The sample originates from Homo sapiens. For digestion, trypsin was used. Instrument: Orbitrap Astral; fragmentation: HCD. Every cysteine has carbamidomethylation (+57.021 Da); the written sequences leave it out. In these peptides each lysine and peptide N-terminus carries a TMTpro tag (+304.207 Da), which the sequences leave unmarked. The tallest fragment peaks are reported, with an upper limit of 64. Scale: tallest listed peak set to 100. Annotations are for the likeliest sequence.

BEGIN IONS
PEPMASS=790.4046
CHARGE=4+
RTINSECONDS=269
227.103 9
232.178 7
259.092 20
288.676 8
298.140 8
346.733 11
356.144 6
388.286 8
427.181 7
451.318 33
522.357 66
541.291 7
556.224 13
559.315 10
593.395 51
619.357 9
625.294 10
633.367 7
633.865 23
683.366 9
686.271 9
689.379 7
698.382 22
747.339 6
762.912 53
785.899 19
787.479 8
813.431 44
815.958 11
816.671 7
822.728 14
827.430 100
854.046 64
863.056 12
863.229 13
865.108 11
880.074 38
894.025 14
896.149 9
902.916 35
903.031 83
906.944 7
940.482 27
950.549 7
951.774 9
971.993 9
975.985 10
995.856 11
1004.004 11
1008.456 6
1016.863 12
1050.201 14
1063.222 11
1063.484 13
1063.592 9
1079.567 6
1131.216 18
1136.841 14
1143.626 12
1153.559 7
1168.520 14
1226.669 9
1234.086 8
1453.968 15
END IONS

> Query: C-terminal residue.
Lysine, K.

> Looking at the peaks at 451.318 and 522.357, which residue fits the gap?
The gap comes to 71.039. The residue that fits is alanine (A), residue mass 71.037.

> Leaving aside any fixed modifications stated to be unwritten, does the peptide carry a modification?
None to report.

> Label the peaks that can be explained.
451.318 y1, 522.357 y2, 593.395 y3, 346.733 y4++, 950.549 y6, 633.865 b6++, 698.382 b7++, 762.912 b8++, 827.430 b9++, 940.482 b11++, 975.985 b12++, 1234.086 b16++, 689.379 b7-H2O++, 785.899 p-H2O++++, 298.140 int PEA, 356.144 int EEP, 427.181 int EPEA, 556.224 int PEAEE

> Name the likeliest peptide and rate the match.
EAAEEKEEEPEAEEEEVAAK
Est. probability: 0.99